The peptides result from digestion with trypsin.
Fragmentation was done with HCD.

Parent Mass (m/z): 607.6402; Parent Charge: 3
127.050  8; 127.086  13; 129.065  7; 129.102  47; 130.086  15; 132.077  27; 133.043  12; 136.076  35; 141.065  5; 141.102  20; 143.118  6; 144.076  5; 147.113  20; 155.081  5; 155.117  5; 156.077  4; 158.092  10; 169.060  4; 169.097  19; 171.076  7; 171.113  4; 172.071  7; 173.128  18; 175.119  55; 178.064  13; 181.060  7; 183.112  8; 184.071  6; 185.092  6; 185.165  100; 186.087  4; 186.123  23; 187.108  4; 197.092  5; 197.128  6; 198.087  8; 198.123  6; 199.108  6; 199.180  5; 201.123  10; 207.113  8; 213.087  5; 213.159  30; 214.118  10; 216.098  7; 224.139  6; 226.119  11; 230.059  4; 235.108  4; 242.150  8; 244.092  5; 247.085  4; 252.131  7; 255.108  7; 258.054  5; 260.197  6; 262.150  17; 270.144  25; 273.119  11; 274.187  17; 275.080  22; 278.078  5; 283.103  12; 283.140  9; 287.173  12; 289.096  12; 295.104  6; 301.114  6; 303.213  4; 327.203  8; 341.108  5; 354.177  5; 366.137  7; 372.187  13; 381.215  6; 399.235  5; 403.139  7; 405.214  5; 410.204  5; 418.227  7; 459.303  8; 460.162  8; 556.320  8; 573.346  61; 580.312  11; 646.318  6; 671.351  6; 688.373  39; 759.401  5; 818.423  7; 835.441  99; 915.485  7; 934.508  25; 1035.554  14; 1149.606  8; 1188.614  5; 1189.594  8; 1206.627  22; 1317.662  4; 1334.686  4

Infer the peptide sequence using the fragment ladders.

Precursor m/z 607.6402 at 3+ works out to 1819.899 Da neutral mass.

y ions, from the C-terminus, starting at water plus a proton (19.018):
y1 175.119: +156.101 = R
y2 274.187: +99.068 = V
y3 459.303: +185.116 = K(+57.02)
y4 573.346: +114.043 = N
y5 688.373: +115.027 = D
y6 835.441: +147.068 = F
y7 934.508: +99.067 = V
y8 1035.554: +101.046 = T
y9 1149.606: +114.052 = N
y10 1206.627: +57.021 = G
y11 1334.686: +128.059 = Q
Spacing between the final y ion and MH+: 486.22 = residues left unassigned

b ladder as read from the N-terminus, with a proton (1.007) as the base:
b2 213.159: +212.152 = possibly L/I + V
b3 327.203: +114.044 = N

From b 327.203, y 1334.686 and the neutral mass: 160.02 = C(+57.02)

The steps fix [gap 212.152]NC[+57.0215]QGNTVFDNK[+57.0215]VR, where a mass stands for residues that they leave open.

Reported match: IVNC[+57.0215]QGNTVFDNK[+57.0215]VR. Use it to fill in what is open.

212.152: IV, 212.152 by calculation
Peptide mass: 1819.900 Da (calculated).

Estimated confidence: 90%
What each peak is: 133.04 [C(cam) immonium]; 144.08 [int GN-CO]; 158.09 [y(1)-NH3]; 172.07 [int GN]; 173.13 [int TV-CO]; 175.12 [y(1)]; 183.11 [int TV-H2O]; 185.17 [a(2)]; 186.09 [int QG]; 186.12 [int VN-CO]; 198.09 [int NT-H2O]; 201.12 [int TV]; 213.16 [b(2)]; 214.12 [int VN]; 216.10 [int NT]; 247.09 [int NC[+57.0215]-CO]; 255.11 [int GNT-H2O]; 273.12 [int GNT]; 274.19 [y(2)]; 275.08 [int NC[+57.0215]]; 289.10 [int C[+57.0215]Q]; 327.20 [b(3)]; 372.19 [int GNTV]; 399.24 [int NK[+57.0215]V]; 403.14 [int NC[+57.0215]Q]; 418.23 [y(6)++]; 459.30 [y(3)]; 460.16 [int NC[+57.0215]QG]; 556.32 [y(4)-NH3]; 573.35 [y(4)]; 671.35 [y(5)-NH3]; 688.37 [y(5)]; 835.44 [y(6)]; 934.51 [y(7)]; 1035.55 [y(8)]; 1149.61 [y(9)]; 1188.61 [y(10)-H2O]; 1189.59 [y(10)-NH3]; 1206.63 [y(10)]; 1317.66 [y(11)-NH3]; 1334.69 [y(11)]